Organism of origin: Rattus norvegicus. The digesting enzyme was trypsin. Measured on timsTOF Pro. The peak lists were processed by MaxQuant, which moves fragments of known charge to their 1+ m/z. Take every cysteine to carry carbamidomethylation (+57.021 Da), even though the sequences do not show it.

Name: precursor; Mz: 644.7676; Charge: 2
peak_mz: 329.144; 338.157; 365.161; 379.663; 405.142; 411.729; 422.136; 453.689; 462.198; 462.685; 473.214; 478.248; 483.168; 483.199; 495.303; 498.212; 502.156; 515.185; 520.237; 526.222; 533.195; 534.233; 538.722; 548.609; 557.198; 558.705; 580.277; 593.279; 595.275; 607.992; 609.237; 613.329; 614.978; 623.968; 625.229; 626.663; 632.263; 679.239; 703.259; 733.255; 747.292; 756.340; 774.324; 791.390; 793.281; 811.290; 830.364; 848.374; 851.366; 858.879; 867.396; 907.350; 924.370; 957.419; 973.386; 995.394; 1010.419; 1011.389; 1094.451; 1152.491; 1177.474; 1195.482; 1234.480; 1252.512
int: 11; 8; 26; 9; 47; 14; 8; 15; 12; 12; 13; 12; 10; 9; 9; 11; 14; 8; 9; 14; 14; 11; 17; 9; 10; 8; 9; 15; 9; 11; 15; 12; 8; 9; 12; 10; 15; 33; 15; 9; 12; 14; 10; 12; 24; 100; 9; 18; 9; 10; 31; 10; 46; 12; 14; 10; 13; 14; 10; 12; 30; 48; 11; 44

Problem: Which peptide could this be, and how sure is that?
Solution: GEAM(ox)QYDLSTTG, near certain, 99%

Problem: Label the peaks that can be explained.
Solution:
- y4, 365.161
- b4, 405.142
- y5, 478.248
- b5-H2O, 515.185
- int QYDL, 520.237
- b5, 533.195
- y6, 593.279
- b6-CH4SO, 632.263
- b6-NH3, 679.239
- b7-CH4SO, 747.292
- y7, 756.340
- b7-H2O, 793.281
- b7, 811.290
- b8-NH3, 907.350
- b8, 924.370
- b9, 1011.389
- b10-H2O, 1094.451
- b11-H2O, 1195.482